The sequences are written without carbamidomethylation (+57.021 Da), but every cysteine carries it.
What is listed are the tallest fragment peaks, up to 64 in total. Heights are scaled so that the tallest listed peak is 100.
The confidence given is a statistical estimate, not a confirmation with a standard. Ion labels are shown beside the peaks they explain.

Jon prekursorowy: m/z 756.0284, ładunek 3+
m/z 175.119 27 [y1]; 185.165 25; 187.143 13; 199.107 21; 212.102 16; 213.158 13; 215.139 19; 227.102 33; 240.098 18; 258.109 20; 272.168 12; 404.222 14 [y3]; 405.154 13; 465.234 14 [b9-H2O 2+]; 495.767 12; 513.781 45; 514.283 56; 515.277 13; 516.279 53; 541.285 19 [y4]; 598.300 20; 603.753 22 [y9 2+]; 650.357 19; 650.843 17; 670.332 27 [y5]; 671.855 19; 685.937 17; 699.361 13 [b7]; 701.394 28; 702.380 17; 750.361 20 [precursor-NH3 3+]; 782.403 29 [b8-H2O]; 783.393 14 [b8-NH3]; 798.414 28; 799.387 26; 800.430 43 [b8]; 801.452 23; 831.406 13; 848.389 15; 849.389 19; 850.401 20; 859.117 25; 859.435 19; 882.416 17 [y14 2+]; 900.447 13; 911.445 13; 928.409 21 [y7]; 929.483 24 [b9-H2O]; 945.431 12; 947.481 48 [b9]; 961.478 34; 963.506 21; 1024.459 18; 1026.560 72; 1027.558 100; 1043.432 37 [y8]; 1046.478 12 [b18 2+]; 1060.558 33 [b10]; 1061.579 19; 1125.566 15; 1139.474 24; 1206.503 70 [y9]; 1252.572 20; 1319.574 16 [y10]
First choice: KGETSPVTFIYDEEEHTQR
Certainty: 99%
Mods: none
Molecular formula: C98H148N26O36
Precursor error: +3.7 ppm
Explained intensity: 33%
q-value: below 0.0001
Protein: Protein DIS3 homolog (100114254, A0A7M7G3Q8)
Organism: Nasonia vitripennis
Precursor neutral mass: 2265.063 Da
Order not fixed by the main ion series: K1-S5, P6-V7, T17-Q18

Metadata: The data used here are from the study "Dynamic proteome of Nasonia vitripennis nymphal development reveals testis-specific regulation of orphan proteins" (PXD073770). This sample is of Nasonia vitripennis origin. Cleaved with trypsin. The experiment used Q Exactive HF as its mass spectrometer.